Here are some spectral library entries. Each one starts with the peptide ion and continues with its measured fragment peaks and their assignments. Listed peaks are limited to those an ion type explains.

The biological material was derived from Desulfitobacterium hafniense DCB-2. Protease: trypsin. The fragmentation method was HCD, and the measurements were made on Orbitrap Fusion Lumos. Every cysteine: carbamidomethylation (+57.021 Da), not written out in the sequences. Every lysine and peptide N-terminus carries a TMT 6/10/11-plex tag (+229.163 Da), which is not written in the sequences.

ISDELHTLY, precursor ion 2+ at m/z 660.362
mz = 110.072 int = 77 ann = Imm-H, mz = 136.077 int = 3 ann = Imm-Y, mz = 187.146 int = 15 ann = int(TL-CO), mz = 215.141 int = 4 ann = int(TL), mz = 221.105 int = 8 ann = int(HT-H2O), mz = 230.172 int = 16 ann = intact tag, mz = 239.116 int = 9 ann = int(HT), mz = 251.152 int = 4 ann = int(LH), mz = 315.262 int = 6 ann = a1, mz = 334.190 int = 3 ann = int(LHT-H2O)
mz = 343.257 int = 8 ann = b1, mz = 352.201 int = 3 ann = int(LHT), mz = 430.290 int = 4 ann = b2, mz = 462.757 int = 11 ann = b6^2, mz = 504.276 int = 20 ann = b7-H2O^2, mz = 513.281 int = 9 ann = b7^2, mz = 515.265 int = 4 ann = y4-H2O, mz = 545.318 int = 46 ann = b3, mz = 646.366 int = 18 ann = y5, mz = 674.361 int = 100 ann = b4
mz = 759.450 int = 23 ann = a5, mz = 787.445 int = 90 ann = b5, mz = 896.511 int = 2 ann = a6, mz = 924.504 int = 2 ann = b6
Probability: 99%

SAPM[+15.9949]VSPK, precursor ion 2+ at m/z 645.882
mz = 230.172 int = 63 ann = intact tag, mz = 245.098 int = 7 ann = int(PM[+15.9949]), mz = 289.210 int = 26 ann = a1, mz = 317.205 int = 56 ann = b1, mz = 360.248 int = 35 ann = a2, mz = 370.233 int = 6 ann = b2-H2O, mz = 376.280 int = 21 ann = y1, mz = 388.243 int = 57 ann = b2, mz = 457.302 int = 4 ann = a3, mz = 473.333 int = 100 ann = y2
mz = 485.297 int = 5 ann = b3, mz = 542.356 int = 4 ann = y3-H2O, mz = 560.366 int = 39 ann = y3, mz = 568.335 int = 19 ann = b4-CH4SO, mz = 613.885 int = 97 ann = p-CH4SO^2, mz = 659.436 int = 14 ann = y4, mz = 667.404 int = 15 ann = b5-CH4SO, mz = 742.474 int = 8 ann = y5-CH4SO, mz = 754.437 int = 17 ann = b6-CH4SO, mz = 839.527 int = 36 ann = y6-CH4SO
mz = 910.565 int = 7 ann = y7-CH4SO
Probability: 98%